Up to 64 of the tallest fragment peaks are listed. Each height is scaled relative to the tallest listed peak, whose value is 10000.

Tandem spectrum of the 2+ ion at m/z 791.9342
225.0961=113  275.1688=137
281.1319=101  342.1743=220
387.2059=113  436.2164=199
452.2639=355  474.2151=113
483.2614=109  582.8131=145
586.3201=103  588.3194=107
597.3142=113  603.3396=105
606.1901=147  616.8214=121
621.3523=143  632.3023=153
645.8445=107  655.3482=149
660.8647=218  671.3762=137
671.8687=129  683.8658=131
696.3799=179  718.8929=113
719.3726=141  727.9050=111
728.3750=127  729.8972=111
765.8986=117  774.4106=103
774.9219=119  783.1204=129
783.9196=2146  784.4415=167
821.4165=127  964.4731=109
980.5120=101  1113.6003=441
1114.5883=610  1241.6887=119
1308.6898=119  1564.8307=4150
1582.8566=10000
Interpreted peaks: y(3)+ +GAK (275.1688), y(6)+ +QTV (603.3396), y(11)+ (1113.6003), y(12)+ +K (1241.6887), y(12)++ (621.3523), y(14)++ +NV (727.9050), b(3)+ +QNV (342.1743), b(6)+ +KPE (696.3799), b(9)+ +NAV (980.5120), b(12)+ +QTV (1308.6898), y(6)-NH3+ (586.3201), y(14)-H2O++ (718.8929), b(2)-H2O+ (225.0961), b(4)-H2O+ (452.2639), b(12)-H2O++ (645.8445), p+ (1582.8566)
Sequence: QNVKPENAVQTVGAK
Conf.: good, 85%
PTMs: none
Cleavages seen: 6 of 14
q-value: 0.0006
Organism: Flavobacterium johnsoniae
Termini: one end was not made by the enzyme
Residues whose order the peaks leave open: N2-V3, P5-E6, N7-V9, Q10-V12, G13-K15

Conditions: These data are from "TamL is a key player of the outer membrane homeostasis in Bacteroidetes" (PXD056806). The sample derives from Flavobacterium johnsoniae. Recorded for this sample: medium: CYE medium. The digest was prepared with trypsin. Mass spectrometer used: timsTOF Pro.